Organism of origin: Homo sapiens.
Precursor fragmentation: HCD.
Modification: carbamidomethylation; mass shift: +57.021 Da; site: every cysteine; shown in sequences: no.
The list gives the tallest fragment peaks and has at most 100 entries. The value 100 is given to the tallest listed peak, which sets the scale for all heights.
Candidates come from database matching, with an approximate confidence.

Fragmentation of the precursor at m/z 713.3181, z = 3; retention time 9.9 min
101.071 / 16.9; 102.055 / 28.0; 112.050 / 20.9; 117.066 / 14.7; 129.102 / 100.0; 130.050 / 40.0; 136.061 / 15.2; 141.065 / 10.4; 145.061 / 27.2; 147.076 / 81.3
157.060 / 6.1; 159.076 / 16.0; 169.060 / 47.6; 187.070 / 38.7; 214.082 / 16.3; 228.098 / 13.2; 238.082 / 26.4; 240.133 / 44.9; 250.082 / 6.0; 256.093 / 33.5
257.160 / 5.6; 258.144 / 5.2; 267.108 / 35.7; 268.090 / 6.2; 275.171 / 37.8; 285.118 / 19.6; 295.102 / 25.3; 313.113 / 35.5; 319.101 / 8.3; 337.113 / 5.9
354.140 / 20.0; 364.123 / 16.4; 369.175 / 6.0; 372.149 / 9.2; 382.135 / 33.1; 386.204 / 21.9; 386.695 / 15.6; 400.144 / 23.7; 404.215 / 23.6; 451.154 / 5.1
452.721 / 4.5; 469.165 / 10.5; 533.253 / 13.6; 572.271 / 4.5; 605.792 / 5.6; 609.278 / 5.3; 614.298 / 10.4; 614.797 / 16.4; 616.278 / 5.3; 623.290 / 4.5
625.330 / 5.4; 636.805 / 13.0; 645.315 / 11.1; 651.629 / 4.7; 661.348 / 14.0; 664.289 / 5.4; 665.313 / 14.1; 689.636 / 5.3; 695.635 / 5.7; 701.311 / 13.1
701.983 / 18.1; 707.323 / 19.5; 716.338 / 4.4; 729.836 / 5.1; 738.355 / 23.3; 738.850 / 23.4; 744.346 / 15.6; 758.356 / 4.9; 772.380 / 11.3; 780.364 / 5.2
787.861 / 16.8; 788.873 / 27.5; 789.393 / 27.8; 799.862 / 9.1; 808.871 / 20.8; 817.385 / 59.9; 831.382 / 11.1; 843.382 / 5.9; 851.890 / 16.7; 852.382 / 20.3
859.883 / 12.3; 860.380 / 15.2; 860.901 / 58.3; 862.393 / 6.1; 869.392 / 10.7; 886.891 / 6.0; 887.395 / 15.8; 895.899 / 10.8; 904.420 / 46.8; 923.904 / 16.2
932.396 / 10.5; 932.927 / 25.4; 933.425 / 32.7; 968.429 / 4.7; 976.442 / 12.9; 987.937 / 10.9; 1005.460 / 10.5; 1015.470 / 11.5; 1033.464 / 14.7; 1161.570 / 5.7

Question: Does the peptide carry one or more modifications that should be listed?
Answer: Negative.

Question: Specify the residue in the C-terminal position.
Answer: That is glutamine (Q).

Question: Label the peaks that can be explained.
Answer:
m/z 147.076: y1
m/z 275.171: y2
m/z 404.215: y3
m/z 533.253: y4
m/z 661.348: y5
m/z 452.721: y7++
m/z 1161.570: y9
m/z 645.315: y10++
m/z 738.355: y12++
m/z 788.873: y13++
m/z 817.385: y14++
m/z 860.901: y15++
m/z 932.927: y17++
m/z 976.442: y18++
m/z 187.070: b2
m/z 932.396: b18++
m/z 130.050: y1-NH3
m/z 257.160: y2-H2O
m/z 258.144: y2-NH3
m/z 386.204: y3-H2O
m/z 772.380: y6-NH3
m/z 386.695: y6-NH3++
m/z 1015.470: y8-H2O
m/z 636.805: y10-NH3++
m/z 729.836: y12-NH3++
m/z 780.364: y13-NH3++
m/z 808.871: y14-NH3++
m/z 851.890: y15-H2O++
m/z 852.382: y15-NH3++
m/z 895.899: y16-NH3++
m/z 169.060: b2-H2O
m/z 256.093: b3-H2O
m/z 313.113: b4-H2O
m/z 400.144: b5-H2O
m/z 102.055: a1
m/z 159.076: a2
m/z 117.066: GS-CO internal
m/z 145.061: GS internal
m/z 101.071: Imm-Q
m/z 738.850: y12++ isotope
m/z 933.425: y17++ isotope

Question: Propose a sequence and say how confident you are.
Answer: EGSGSSGTGEQKEDQKEEKQ (confident)

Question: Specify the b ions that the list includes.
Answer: b2 and b18.

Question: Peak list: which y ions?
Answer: y1, y2, y3, y4, y5, y7, y9, y10, y12, y13, y14, y15, y17 and y18.